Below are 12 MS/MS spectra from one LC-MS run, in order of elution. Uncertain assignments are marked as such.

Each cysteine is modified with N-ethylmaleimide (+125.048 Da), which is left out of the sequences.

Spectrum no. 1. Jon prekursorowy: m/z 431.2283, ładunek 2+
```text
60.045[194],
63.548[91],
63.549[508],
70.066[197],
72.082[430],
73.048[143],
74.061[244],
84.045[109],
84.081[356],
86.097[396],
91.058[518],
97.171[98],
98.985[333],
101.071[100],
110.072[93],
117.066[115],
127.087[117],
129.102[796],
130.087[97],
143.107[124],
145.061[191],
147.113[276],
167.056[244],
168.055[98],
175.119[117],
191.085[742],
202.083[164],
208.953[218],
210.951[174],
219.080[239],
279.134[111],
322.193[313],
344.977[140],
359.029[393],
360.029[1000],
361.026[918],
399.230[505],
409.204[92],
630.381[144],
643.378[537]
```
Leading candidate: no confident match

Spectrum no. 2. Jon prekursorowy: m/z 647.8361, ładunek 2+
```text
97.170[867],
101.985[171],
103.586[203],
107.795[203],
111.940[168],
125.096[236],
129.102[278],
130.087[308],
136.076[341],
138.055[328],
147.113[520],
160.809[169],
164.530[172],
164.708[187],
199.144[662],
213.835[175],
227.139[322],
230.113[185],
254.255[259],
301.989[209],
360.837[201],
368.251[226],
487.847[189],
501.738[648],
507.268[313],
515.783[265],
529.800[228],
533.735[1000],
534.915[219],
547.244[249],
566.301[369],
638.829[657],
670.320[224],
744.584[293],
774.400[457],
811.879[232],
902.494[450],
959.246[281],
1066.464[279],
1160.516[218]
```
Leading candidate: unidentified

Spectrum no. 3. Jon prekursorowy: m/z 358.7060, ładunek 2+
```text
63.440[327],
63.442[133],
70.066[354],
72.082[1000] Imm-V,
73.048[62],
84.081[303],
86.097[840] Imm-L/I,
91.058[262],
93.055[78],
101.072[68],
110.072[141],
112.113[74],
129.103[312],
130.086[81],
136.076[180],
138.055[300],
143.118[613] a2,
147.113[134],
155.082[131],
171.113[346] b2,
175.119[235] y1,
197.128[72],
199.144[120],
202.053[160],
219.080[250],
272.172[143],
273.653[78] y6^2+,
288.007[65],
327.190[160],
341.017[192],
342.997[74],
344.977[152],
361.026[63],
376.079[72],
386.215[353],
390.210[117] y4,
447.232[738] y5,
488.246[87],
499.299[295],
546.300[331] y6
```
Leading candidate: GLVGGSAR 65%

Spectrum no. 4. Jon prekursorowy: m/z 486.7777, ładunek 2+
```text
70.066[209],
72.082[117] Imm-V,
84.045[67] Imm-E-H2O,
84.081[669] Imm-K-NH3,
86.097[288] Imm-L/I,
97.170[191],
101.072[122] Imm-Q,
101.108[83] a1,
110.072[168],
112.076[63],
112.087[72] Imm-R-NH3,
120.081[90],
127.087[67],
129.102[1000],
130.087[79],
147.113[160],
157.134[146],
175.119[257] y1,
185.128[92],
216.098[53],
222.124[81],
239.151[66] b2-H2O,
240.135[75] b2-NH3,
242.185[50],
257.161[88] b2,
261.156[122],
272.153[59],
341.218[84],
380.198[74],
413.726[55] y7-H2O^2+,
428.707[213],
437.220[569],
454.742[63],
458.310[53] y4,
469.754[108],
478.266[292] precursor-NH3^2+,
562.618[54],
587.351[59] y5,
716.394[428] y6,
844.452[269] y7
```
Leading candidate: KQEEVALR 95%
Bond coverage: 5 of 7

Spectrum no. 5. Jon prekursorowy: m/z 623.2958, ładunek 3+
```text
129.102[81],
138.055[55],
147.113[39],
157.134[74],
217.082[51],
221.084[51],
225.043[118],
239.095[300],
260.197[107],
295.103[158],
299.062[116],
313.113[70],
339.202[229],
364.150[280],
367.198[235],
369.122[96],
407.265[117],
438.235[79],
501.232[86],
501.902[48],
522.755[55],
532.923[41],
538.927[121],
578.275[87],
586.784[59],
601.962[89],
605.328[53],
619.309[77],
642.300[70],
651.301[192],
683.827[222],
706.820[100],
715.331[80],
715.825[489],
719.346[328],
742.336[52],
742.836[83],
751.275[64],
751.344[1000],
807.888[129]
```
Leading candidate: not identified

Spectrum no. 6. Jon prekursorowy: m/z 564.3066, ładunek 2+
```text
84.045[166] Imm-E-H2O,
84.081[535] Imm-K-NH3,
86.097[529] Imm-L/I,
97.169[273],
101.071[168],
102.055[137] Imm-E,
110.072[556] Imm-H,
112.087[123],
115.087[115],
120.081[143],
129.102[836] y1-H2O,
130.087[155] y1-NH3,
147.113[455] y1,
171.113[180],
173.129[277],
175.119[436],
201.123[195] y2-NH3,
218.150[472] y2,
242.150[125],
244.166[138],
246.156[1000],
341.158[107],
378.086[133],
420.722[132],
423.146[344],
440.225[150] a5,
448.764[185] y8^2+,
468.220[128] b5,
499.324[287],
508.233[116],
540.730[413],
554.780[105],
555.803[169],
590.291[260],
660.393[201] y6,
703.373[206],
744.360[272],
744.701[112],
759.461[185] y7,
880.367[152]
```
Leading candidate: GSSHVSLIEAK 90%
Bond coverage: 5 of 10
Taxon: Drosophila melanogaster

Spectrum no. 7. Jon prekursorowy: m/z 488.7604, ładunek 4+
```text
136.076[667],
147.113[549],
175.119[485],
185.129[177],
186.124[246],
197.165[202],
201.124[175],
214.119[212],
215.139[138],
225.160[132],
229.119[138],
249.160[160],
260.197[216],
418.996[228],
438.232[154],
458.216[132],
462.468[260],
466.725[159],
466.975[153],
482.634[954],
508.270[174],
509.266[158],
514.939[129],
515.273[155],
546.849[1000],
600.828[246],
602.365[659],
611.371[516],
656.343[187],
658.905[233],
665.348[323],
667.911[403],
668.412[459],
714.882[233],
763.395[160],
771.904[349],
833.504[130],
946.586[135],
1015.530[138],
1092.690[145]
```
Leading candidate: no reliable match

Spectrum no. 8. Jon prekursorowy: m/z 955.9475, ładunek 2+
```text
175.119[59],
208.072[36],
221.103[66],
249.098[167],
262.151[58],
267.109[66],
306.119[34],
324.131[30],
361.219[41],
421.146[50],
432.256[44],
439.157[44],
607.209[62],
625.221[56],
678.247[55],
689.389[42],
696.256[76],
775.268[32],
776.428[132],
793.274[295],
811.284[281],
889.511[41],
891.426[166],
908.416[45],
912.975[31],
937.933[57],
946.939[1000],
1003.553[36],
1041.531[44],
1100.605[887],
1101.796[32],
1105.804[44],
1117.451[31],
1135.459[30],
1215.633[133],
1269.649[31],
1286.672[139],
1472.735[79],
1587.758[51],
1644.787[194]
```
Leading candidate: unknown

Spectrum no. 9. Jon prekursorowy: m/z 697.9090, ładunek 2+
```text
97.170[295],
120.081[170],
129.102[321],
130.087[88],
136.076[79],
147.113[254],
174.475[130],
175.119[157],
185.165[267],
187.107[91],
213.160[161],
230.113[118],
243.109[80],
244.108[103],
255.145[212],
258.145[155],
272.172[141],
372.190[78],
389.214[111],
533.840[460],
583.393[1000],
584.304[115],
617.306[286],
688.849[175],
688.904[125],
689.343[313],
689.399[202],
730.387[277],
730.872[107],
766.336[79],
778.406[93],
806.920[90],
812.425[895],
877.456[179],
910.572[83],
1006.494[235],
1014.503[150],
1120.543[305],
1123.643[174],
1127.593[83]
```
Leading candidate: no peptide assigned
Part of the spectrum fits: RTPFDLFENQK, 2+, precursor 697.86. Ions: y1 at 147.113, y3 at 389.214, b5 at 617.306, b6 at 730.387, y6 at 778.406, b7 at 877.456, b8 at 1006.494, b9 at 1120.543

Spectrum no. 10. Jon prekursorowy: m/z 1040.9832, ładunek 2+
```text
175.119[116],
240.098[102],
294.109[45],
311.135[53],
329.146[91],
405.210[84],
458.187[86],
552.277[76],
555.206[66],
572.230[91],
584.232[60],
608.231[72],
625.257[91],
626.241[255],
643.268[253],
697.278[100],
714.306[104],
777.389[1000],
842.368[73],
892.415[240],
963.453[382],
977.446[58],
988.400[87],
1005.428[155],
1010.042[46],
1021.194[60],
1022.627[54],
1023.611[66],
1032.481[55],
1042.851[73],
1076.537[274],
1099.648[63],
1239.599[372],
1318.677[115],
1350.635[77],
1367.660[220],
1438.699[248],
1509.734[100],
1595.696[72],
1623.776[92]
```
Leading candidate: unknown

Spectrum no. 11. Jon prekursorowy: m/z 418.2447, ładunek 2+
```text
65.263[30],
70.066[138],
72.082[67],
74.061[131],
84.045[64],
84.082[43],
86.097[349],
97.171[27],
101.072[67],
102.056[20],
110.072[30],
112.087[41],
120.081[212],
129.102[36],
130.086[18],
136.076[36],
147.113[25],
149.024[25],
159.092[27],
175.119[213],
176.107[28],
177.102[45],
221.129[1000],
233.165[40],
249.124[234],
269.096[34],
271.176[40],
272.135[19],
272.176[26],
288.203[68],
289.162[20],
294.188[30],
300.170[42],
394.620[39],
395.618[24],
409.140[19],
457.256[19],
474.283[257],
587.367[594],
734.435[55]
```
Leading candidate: not identified

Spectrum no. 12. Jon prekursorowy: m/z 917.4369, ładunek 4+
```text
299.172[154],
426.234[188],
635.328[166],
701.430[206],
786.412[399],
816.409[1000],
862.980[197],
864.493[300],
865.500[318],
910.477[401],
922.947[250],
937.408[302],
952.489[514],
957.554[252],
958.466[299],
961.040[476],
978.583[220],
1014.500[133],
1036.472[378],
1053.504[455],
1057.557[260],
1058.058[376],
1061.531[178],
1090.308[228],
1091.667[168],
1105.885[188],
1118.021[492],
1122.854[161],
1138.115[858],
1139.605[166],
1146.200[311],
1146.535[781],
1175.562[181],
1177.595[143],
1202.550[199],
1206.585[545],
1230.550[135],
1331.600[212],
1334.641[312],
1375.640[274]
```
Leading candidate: none found

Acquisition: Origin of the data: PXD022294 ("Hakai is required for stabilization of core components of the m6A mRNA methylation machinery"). The sample originates from Drosophila melanogaster. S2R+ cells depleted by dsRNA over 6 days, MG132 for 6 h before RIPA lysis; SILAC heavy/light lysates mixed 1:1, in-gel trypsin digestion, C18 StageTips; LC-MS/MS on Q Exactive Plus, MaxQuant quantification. The sample: strain: S2R+; material: cells; genotype: control knockdown (lacZ dsRNA). The peptides result from digestion with trypsin. Instrument = Q Exactive Plus; fragmentation = HCD.